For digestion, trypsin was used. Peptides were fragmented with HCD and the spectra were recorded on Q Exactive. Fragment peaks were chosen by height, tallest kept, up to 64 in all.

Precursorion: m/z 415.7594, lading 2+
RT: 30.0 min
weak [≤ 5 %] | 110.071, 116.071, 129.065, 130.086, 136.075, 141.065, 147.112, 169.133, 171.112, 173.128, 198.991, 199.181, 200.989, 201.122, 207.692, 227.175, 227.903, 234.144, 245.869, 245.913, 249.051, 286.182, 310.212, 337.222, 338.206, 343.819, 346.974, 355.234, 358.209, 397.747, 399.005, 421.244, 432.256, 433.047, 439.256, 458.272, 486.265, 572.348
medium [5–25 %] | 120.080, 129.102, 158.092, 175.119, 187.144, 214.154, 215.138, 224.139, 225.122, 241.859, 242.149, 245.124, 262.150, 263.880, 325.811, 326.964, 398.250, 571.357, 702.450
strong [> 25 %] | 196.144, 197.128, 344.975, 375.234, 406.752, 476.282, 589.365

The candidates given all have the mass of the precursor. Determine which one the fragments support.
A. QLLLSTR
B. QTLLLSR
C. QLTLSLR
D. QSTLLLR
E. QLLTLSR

Answer: E (QLLTLSR). Matched b and y ions by option: 6 for A, 4 for B, 5 for C, 2 for D and 8 for E.

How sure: confident
Labelled peaks: y1-NH3 at 158.092 | LS-CO internal at 173.128 | y1 at 175.119 | LT-CO internal at 187.144 | LT-H2O internal at 197.128 | LL-CO internal at 199.181 | LS internal at 201.122 | a2 at 214.154 | LT internal at 215.138 | b2-H2O at 224.139 | b2-NH3 at 225.122 | LL internal at 227.175 | b2 at 242.149 | y2-NH3 at 245.124 | y2 at 262.150 | y5-H2O(2+) at 286.182 | b3-H2O at 337.222 | b3-NH3 at 338.206 | b3 at 355.234 | y3-NH3 at 358.209 | y3 at 375.234 | prec-H2O(2+) at 406.752 | b4-NH3 at 439.256 | y4-H2O at 458.272 | y4 at 476.282 | y5-H2O at 571.357 | y5 at 589.365 | y6 at 702.450